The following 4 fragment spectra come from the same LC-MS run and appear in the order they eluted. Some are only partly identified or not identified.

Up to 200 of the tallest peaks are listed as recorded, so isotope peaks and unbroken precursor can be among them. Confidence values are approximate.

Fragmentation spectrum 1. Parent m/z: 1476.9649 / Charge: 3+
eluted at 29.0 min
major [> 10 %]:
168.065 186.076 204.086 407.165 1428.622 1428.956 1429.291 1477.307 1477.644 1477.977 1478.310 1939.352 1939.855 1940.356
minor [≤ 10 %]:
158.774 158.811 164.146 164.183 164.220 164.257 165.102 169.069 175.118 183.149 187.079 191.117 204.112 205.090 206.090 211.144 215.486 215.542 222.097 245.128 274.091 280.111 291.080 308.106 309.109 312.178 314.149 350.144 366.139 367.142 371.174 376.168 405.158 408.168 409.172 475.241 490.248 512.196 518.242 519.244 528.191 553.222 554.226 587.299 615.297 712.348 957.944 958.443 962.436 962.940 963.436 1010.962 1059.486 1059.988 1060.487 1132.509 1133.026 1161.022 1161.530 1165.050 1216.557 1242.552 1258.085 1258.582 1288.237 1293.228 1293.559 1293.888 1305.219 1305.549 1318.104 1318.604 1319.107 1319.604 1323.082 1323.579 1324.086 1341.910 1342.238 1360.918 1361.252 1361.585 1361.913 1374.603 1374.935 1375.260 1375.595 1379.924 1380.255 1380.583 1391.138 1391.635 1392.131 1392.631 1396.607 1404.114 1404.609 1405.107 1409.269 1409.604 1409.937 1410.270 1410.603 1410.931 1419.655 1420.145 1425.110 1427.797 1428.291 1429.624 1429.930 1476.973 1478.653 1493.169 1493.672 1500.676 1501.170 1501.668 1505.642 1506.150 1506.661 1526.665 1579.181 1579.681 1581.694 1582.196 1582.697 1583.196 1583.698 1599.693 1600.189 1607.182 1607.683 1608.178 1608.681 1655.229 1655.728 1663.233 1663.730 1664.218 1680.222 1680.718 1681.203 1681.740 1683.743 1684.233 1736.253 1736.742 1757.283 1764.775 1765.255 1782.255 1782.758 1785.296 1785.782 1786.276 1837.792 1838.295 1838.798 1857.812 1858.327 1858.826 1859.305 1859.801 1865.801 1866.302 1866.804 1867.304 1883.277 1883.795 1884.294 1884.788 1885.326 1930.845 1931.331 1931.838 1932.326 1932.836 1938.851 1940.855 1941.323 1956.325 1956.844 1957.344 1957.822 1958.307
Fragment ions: none made
Candidate peptides: unknown

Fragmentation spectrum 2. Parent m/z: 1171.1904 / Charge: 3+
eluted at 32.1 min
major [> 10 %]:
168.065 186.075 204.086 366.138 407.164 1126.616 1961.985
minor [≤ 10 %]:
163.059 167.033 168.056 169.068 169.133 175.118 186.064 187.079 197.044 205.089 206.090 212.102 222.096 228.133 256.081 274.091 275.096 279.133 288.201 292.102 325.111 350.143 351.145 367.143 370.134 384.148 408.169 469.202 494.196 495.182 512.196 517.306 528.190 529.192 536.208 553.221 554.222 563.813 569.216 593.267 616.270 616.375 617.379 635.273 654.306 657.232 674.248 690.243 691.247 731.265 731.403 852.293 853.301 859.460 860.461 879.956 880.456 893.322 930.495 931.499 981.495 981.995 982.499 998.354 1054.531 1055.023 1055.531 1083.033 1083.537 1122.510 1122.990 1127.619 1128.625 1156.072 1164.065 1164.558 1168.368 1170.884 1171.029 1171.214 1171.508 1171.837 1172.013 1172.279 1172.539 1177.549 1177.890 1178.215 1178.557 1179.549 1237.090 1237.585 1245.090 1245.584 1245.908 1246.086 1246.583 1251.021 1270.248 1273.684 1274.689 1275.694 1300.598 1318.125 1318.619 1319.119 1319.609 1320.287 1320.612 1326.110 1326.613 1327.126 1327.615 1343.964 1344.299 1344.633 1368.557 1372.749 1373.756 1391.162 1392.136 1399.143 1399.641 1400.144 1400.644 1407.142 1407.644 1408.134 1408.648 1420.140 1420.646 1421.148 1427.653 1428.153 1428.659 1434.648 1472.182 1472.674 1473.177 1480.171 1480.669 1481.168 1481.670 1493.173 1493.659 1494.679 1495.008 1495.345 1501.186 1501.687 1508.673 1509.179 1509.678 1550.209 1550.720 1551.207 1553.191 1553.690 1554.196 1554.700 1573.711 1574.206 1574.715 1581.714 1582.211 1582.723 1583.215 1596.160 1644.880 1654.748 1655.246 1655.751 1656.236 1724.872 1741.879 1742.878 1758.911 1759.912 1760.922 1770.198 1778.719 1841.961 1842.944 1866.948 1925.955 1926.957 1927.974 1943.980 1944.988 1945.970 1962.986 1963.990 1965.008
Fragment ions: 204.086 is HexNAc oxonium | 186.075 is HexNAc-H2O oxonium | 168.065 is HexNAc-2H2O oxonium | 366.138 is HexHexNAc oxonium | 1126.616 is y11 | 1961.985 is Y1 | 1962.986 is Y1 M+1 | 205.089 is HexNAc oxonium M+1 | 1273.684 is y12 | 528.190 is Hex2HexNAc oxonium | 1127.619 is y11 M+1 | 1758.911 is Y0 | 1759.912 is Y0 M+1 | 1274.689 is y12 M+1 | 1326.613 is Y5^2 M+1 | 1963.990 is Y1 M+2 | 616.375 is y5 | 1245.584 is Y4^2 M+1 | 1326.110 is Y5^2 | 1327.126 is Y5^2 M+2 | 930.495 is y9 | 859.460 is y8 | 367.143 is HexHexNAc oxonium M+1 | 981.995 is Y1^2 M+1 | 175.118 is y1 | 187.079 is HexNAc-H2O oxonium M+1 | 1054.531 is Y1+Fuc^2 | 1245.090 is Y4^2 | 981.495 is Y1^2 | 880.456 is Y0^2 M+1 | 1372.749 is y13 | 879.956 is Y0^2 | 169.068 is HexNAc-2H2O oxonium M+1 | 616.270 is b7-17 | 1275.694 is y12 M+2 | 529.192 is Hex2HexNAc oxonium M+1 | 469.202 is b6-17 | 1373.756 is y13 M+1 | 982.499 is Y1^2 M+2 | 1760.922 is Y0 M+2 | 1246.086 is Y4^2 M+2 | 617.379 is y5 M+1 | 1128.625 is y11 M+2 | 860.461 is y8 M+1 | 206.090 is HexNAc oxonium M+2 | 1965.008 is Y1 M+3 | 1246.583 is Y4^2 M+3 | 931.499 is y9 M+1 | 228.133 is int(VQ)
Candidate peptides:
* NGSGAVFPVAGADVQTLR plus an N-glycan near 1753 Da; its composition is open 0.90

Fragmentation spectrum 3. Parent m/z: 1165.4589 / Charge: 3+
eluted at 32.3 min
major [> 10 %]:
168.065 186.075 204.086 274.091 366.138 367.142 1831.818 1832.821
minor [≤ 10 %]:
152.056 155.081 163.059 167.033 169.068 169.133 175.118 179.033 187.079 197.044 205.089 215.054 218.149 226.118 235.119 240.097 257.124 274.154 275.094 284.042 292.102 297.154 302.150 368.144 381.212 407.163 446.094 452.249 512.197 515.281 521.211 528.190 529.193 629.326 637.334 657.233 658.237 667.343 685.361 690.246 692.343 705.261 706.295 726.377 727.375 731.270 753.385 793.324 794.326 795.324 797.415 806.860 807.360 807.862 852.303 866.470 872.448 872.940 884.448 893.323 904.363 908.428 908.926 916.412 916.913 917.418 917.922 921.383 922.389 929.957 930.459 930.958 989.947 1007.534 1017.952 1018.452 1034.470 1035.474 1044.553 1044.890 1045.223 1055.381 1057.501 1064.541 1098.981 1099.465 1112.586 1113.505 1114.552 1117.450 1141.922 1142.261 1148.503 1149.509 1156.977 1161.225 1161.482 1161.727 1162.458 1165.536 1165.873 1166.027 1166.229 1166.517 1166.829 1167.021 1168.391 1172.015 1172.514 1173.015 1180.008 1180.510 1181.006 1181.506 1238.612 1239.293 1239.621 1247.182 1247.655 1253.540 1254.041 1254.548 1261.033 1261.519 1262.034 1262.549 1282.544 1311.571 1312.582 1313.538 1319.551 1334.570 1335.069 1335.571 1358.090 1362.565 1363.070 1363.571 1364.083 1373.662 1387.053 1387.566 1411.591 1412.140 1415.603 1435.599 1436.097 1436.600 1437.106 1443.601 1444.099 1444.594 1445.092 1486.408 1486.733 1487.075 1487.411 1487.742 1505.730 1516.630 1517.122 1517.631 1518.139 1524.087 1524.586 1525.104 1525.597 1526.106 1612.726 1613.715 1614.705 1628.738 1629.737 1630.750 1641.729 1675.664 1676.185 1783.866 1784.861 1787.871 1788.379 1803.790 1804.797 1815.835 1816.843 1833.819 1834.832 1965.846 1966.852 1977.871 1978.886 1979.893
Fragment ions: 204.086 is HexNAc oxonium | 366.138 is HexHexNAc oxonium | 168.065 is HexNAc-2H2O oxonium | 186.075 is HexNAc-H2O oxonium | 367.142 is HexHexNAc oxonium M+1 | 1832.821 is Y1 M+1 | 1831.818 is Y1 | 528.190 is Hex2HexNAc oxonium | 205.089 is HexNAc oxonium M+1 | 1833.819 is Y1 M+2 | 916.913 is Y1^2 M+1 | 169.068 is HexNAc-2H2O oxonium M+1 | 1628.738 is Y0 | 1629.737 is Y0 M+1 | 1180.510 is Y4^2 M+1 | 1181.006 is Y4^2 M+2 | 916.412 is Y1^2 | 1180.008 is Y4^2 | 187.079 is HexNAc-H2O oxonium M+1 | 1834.832 is Y1 M+3 | 917.418 is Y1^2 M+2 | 529.193 is Hex2HexNAc oxonium M+1 | 1172.514 is y10 | 368.144 is HexHexNAc oxonium M+2 | 1018.452 is Y2^2 M+1 | 381.212 is y3 | 218.149 is y2 | 1261.033 is Y5^2 | 1630.750 is Y0 M+2 | 1181.506 is Y4^2 M+3 | 1098.981 is Y3^2 | 1017.952 is Y2^2 | 1411.591 is b12 | 917.922 is Y1^2 M+3
Candidate peptides:
* VDLEDFENNTAYAK plus an N-glycan near 1865 Da; its composition is open, taking the precursor as the M+1 isotope peak 0.90

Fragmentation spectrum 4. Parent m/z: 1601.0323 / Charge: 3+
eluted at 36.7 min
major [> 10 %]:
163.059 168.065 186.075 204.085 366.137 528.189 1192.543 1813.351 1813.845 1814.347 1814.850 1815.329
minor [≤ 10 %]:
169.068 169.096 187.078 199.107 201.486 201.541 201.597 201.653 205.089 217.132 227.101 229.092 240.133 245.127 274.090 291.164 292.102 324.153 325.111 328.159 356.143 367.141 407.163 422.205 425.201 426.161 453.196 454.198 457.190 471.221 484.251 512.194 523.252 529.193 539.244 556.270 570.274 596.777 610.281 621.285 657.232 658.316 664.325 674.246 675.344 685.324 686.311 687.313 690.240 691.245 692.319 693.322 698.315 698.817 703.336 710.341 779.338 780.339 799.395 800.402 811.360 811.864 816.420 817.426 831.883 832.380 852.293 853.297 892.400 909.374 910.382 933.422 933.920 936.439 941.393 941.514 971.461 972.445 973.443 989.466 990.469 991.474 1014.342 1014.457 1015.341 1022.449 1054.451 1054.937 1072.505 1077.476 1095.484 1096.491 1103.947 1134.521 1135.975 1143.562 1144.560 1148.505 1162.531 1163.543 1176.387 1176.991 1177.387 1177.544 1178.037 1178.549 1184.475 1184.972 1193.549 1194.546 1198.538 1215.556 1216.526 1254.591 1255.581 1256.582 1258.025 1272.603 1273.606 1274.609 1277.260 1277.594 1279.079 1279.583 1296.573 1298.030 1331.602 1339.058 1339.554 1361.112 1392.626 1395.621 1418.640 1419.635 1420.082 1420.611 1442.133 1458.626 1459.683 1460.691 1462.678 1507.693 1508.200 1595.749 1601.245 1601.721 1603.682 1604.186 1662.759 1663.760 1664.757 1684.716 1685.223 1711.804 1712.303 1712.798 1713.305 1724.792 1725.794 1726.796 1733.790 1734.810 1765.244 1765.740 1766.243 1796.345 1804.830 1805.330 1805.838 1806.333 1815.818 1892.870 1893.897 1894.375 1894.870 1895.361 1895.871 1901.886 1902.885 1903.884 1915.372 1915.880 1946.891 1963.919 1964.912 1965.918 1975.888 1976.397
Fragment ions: 204.085 is HexNAc oxonium | 1814.347 is Y1^2 M+2 | 1813.845 is Y1^2 M+1 | 1814.850 is Y1^2 M+3 | 366.137 is HexHexNAc oxonium | 168.065 is HexNAc-2H2O oxonium | 1813.351 is Y1^2 | 186.075 is HexNAc-H2O oxonium | 528.189 is Hex2HexNAc oxonium | 1272.603 is b12 | 453.196 is int(EEPP) | 205.089 is HexNAc oxonium M+1 | 1273.606 is b12 M+1 | 989.466 is y10 | 816.420 is b8 | 1964.912 is b19 M+1 | 1963.919 is b19 | 367.141 is HexHexNAc oxonium M+1 | 1724.792 is b16 | 1712.798 is Y0^2 M+2 | 686.311 is b7-17 | 799.395 is b8-17 | 1725.794 is b16 M+1 | 1712.303 is Y0^2 M+1 | 703.336 is b7 | 227.101 is int(EP) | 990.469 is y10 M+1 | 1215.556 is y12 | 1804.830 is b17-17 | 1965.918 is b19 M+2 | 972.445 is y10-17 | 324.153 is int(EPP) | 291.164 is y3 | 817.426 is b8 M+1 | 356.143 is int(EEP) | 529.193 is Hex2HexNAc oxonium M+1 | 1711.804 is Y0^2 | 169.068 is HexNAc-2H2O oxonium M+1 | 217.132 is int(PF-28) | 621.285 is int(PPEEPA) | 457.190 is int(PTEE) | 471.221 is int(PFPE) | 1274.609 is b12 M+2 | 610.281 is y6 | 1459.683 is y14 | 245.127 is int(PF) | 1892.870 is b18 | 199.107 is int(PT) | 1460.691 is y14 M+1 | 169.096 is int(PA) | 240.133 is int(PAA) | 1726.796 is b16 M+2 | 800.402 is b8-17 M+1 | 229.092 is int(NGG) | 187.078 is HexNAc-H2O oxonium M+1 | 1713.305 is Y0^2 M+3 | 973.443 is y10-17 M+1 | 1254.591 is b12-18 | 685.324 is b7-18 | 1198.538 is y12-17 | 1805.838 is b17-17 M+1 | 675.344 is a7 | 454.198 is int(EEPP) M+1 | 328.159 is int(NGGV) | 484.251 is int(PAAPF) | 991.474 is y10 M+2 | 687.313 is b7-17 M+1
Candidate peptides:
* FLDNGGVLPTEEPPEEPAAPFPEPPANSTMGSK plus an N-glycan near 1378 Da; its composition is open 0.90

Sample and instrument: The peptides come from proteins digested with trypsin. Dissociation method: HCD.